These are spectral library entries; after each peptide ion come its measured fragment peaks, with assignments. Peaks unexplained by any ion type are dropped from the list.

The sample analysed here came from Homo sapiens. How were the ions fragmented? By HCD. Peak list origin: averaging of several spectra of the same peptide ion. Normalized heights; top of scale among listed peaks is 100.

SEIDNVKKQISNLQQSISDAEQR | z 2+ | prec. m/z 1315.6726
    503.256,100 (y4)
    1844.942,76 (y16)
    1307.161,70 (precursor-NH3++)
    1475.706,66 (y13)
    1716.842,63 (y15)
    1588.784,63 (y14)
    905.432,40 (y8)
    303.177,35 (y2)
    1973.028,31 (y17)
    705.321,29 (y6)
    658.305,29 (b6)
    175.119,29 (y1)
    1699.834,28 (y15-NH3)
    1042.553,26 (b9)
    1155.637,25 (b10)
    1033.494,25 (y9)
    1306.668,23 (precursor-H2O++)
    914.496,22 (b8)
    1388.689,21 (y12)
    1274.632,21 (y11)
    1161.550,20 (y10)
    987.024,20 (y17++)
    217.082,19 (b2)
    257.197,19 (internal KK)
    1093.583,18 (y19++)
    1700.815,18 (y15-NH3 M+1)
    1207.631,17 (y21++)
    559.240,17 (b5)
    818.402,14 (y7)
    1356.720,13 (b12)
    432.221,13 (y3)
    1024.536,12 (b9-H2O)
    2128.070,12 (b19)
    1827.916,12 (y16-NH3)
    1036.556,11 (y18++)
    343.161,11 (internal IDN)
    1025.524,10 (b9-NH3)
    542.214,10 (b5-NH3)
    230.078,10 (internal DN)
    1151.106,9 (y20++)
    1037.074,9 (y18++ M+1)
    769.384,7 (b7-NH3)
Chance of being right: 99%

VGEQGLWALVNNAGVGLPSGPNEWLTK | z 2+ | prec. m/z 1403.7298
    1128.566,100 (y10)
    1298.675,32 (y12)
    841.412,23 (b8)
    1454.767,17 (y14)
    944.490,14 (y8)
    887.462,14 (y7)
    582.254,14 (internal PSGPNE)
    129.102,13 (a2)
    1753.891,12 (y17)
    1241.661,11 (y11)
    954.503,10 (b9)
    357.191,10 (internal GLW)
    1031.513,10 (y9)
    147.113,10 (y1)
    547.325,10 (y4)
    770.380,9 (b7)
    1110.551,9 (y10-H2O)
    428.229,9 (internal GLWA)
    159.091,9 (Imm-W)
    584.310,8 (b6)
    1397.738,8 (y13)
    187.071,8 (internal GE)
    315.130,8 (internal GEQ)
    248.160,7 (y2)
    372.156,7 (internal GEQG)
    361.246,7 (y3)
    453.210,7 (b5-H2O)
    299.172,7 (internal QGL)
    556.309,6 (a6)
    1639.857,6 (y16)
    229.093,6 (internal NN)
    936.496,6 (b9-H2O)
    676.364,6 (y5)
Chance of being right: 99%

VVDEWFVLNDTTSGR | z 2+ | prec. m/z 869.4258
    1109.559,100 (y10)
    863.421,76 (y8)
    962.491,72 (y9)
    521.268,55 (y5)
    120.080,44 (Imm-F)
    171.148,43 (a2)
    750.338,38 (y7)
    314.171,23 (b3)
    159.091,23 (Imm-W)
    431.156,19 (internal DEW)
    199.143,14 (b2)
Chance of being right: 99%

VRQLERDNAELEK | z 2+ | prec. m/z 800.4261
    791.917,100 (precursor-NH3++)
    606.311,43 (b10++)
    727.874,42 (b12++ M+1)
    727.374,41 (b12++)
    791.422,35 (precursor-H2O++)
    129.102,30 (y1-H2O)
    239.150,26 (b2-NH3)
    703.363,24 (y6)
    1194.588,22 (b10-NH3)
    449.249,18 (b7++)
    626.363,16 (b5)
    258.145,14 (y2-H2O)
    147.113,14 (y1)
    897.490,14 (b7)
    256.177,12 (b2)
    389.240,12 (y3)
    662.853,11 (b11++)
    276.156,11 (y2)
    880.464,9 (b7-NH3)
    1344.674,9 (y11)
    974.490,8 (y8)
    533.276,7 (b9-NH3++)
    130.086,7 (y1-NH3)
    497.758,6 (b8-NH3++)
    597.799,6 (b10-NH3++)
    994.508,6 (b8-NH3)
    1307.670,6 (b11-NH3)
    506.271,6 (b8++)
    102.055,5 (Imm-E)
    1065.544,5 (b9-NH3)
    1437.714,4 (b12-NH3 M+1)
    818.390,4 (y7)
    1436.711,4 (b12-NH3)
    782.464,4 (b6)
    243.134,4 (internal LE)
    1327.648,4 (y11-NH3)
    518.283,3 (y4)
    367.210,3 (b3-NH3)
    497.321,3 (b4)
    384.236,3 (b3)
    541.791,3 (b9++)
Chance of being right: 99%

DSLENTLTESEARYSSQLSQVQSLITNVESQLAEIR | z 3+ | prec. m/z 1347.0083
    1259.658,100 (y11)
    945.501,51 (y8)
    1372.744,49 (y12)
    1158.611,40 (y10)
    288.203,37 (y2)
    816.460,35 (y7)
    175.119,32 (y1)
    216.098,28 (internal NT)
    1044.568,25 (y9)
    488.284,23 (y4)
    417.246,23 (y3)
    1572.856,23 (y14)
    729.426,21 (y6)
    601.367,16 (y5)
    298.140,14 (b3-H2O)
    1700.911,14 (y15)
    1486.823,13 (y13 M+1)
    1485.817,13 (y13)
    329.182,12 (internal NTL)
    445.193,11 (b4)
    642.273,10 (b6-H2O)
    755.356,9 (b7-H2O)
    660.284,9 (b6)
    228.134,8 (internal QV)
    311.172,8 (internal NTL-H2O)
    316.150,8 (b3)
    315.167,7 (internal SQV)
    773.367,6 (b7)
    243.134,6 (internal LE)
    1242.627,5 (y11-NH3)
    101.071,5 (Imm-Q)
    201.123,5 (internal SL)
    857.391,5 (b8-NH3)
    1003.455,4 (b9)
    327.131,4 (internal ENT-H2O)
    215.139,4 (internal TL)
    1355.723,4 (y12-NH3)
    643.261,4 (b6-NH3)
    297.157,4 (internal SQV-H2O)
    1141.592,3 (y10-NH3)
    198.087,3 (internal NT-H2O)
    1683.892,3 (y15-NH3)
    345.140,2 (internal ENT)
    357.177,2 (internal LEN)
Chance of being right: 99%

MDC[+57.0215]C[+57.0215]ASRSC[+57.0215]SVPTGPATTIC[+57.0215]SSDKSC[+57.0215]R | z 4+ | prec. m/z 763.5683
    869.901,100 (y16++ M+1)
    869.400,83 (y16++)
    999.400,79 (y8)
    770.851,43 (y14++ M+1)
    770.350,41 (y14++)
    839.369,39 (y7)
    1112.484,33 (y9)
    1213.533,31 (y10)
    550.278,29 (y4)
    742.341,26 (y13++ M+1)
    1286.473,24 (a11)
    820.874,21 (y15++)
    580.270,21 (y16+++ M+1)
    741.838,20 (y13++)
    1314.467,20 (b11)
    133.043,18 (Imm-C(cam))
    752.337,17 (y6)
    579.936,16 (y16+++)
    238.119,13 (internal PTG-H2O)
    1215.398,12 (b10)
    860.895,12 (y16-NH3++)
    500.204,12 (y8++)
    657.794,11 (y11++)
    171.113,11 (internal PT-CO)
    256.129,10 (internal PTG)
    422.182,10 (y3)
    1197.388,9 (b10-H2O)
    199.108,8 (internal PT)
    424.220,8 (internal PTGPA)
    244.129,8 (internal DK)
    982.381,7 (y8-NH3)
    175.119,6 (y1)
    665.305,6 (y5)
    155.081,6 (internal GP)
    1187.405,5 (a10)
    327.167,5 (internal TGPA)
    226.119,5 (internal GPA)
    881.304,5 (b7)
    607.269,4 (y10++)
    407.105,4 (b3)
    104.052,4 (Imm-M)
    247.074,4 (b2)
    1385.613,4 (y12)
Chance of being right: 99%